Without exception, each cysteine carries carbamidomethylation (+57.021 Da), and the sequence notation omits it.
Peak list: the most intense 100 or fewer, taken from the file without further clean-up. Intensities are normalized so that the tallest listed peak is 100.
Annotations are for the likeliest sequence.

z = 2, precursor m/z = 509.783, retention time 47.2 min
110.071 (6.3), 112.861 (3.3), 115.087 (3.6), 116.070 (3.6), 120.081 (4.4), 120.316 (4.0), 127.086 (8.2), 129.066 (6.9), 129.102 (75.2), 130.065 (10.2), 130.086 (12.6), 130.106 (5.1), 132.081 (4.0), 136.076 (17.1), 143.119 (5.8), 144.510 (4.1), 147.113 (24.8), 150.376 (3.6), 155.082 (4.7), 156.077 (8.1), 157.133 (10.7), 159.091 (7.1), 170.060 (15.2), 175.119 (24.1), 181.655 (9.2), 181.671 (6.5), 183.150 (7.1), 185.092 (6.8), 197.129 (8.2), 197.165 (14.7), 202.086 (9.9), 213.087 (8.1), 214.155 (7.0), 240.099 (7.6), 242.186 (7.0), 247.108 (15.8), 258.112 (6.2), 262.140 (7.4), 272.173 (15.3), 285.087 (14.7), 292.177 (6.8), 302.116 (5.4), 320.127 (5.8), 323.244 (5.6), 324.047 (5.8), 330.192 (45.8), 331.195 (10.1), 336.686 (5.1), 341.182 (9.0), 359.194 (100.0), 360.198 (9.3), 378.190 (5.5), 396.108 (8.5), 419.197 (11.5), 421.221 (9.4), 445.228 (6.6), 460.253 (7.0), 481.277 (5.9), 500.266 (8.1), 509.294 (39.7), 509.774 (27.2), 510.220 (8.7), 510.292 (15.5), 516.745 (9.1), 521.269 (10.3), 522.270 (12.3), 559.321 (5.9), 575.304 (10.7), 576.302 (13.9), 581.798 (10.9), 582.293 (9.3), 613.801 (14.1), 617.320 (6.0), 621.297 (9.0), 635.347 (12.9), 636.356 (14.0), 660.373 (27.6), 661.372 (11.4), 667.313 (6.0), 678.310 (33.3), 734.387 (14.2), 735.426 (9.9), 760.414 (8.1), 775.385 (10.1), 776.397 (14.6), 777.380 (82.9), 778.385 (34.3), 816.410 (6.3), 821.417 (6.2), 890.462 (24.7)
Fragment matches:
359.19,y3
777.38,y7
129.10,y1-H2O
778.39,y7 M+1
678.31,y6
660.37,b6
147.11,y1
890.46,y8
130.09,y1-NH3
419.20,internal VGFD
661.37,b6 M+1
360.20,y3 M+1
341.18,y3-H2O
262.14,y2
242.19,b2
320.13,internal GFD
323.24,b3-H2O
130.11,y1-H2O M+1
120.08,F immonium
Putative peptide: KIVGFDPDK (confident)
Formula: C47H75N11O14; Intensity explained: 40%; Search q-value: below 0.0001; From protein: Transketolase (tkt, P9WG25); Protein's organism: Mycobacterium tuberculosis; Measured neutral mass: 1017.551 Da

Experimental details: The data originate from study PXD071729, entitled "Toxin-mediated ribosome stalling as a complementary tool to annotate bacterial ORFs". In terms of species, the sample is from Mycobacterium tuberculosis H37Rv. Proteins were proteolysed with trypsin. The mass spectrometer was Orbitrap Eclipse.